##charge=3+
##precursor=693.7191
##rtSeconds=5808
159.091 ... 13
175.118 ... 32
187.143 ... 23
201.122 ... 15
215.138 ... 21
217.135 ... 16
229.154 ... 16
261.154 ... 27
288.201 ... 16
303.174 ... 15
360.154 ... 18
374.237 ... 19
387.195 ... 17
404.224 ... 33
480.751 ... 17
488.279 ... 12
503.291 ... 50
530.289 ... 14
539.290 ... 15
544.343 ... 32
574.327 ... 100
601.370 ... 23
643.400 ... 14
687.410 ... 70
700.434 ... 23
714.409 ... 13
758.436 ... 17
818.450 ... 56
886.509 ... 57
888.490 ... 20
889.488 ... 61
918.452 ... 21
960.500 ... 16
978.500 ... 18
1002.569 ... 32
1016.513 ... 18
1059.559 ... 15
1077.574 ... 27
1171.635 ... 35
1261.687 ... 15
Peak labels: 175.12 is y1, 187.14 is a2, 201.12 is internal TV, 215.14 is b2, 303.17 is y2, 387.20 is y3-NH3, 404.22 is y3, 480.75 is b8-H2O++, 503.29 is y4, 530.29 is b9-H2O++, 539.29 is b9++, 574.33 is y5, 687.41 is y6, 818.45 is y7, 889.49 is y8, 960.50 is b8-H2O, 978.50 is b8, 1002.57 is y9, 1059.56 is b9-H2O, 1077.57 is b9, 1261.69 is b11
Candidates: {"LTKEELYTVLAMIAVTQR": "99%"}
Modifications: none | Formula: C93H159N23O28S | Bonds covered: 11 of 17 | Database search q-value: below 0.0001 | From protein: Synergin gamma (SYNRG, Q9UMZ2) | Observed mass: 2078.135 Da
Likely co-fragmented peptide: LPSSVFASEFEEDVGLLNK (3+, m/z 694.35): 261.15 is y2, 374.24 is y3, 544.34 is y5, 758.44 is y7, 918.45 is b9, 1016.51 is y9

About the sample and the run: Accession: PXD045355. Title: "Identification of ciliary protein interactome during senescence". Material from Homo sapiens was analysed. Experimental condition: strain: RPTEC/TERT1; material: renal proximal tubular epithelial cells; genotype: APEX2 only; extract: streptavidin enrichment of biotinylated proteins. The proteins had been digested by trypsin. Instrument of acquisition: Q Exactive.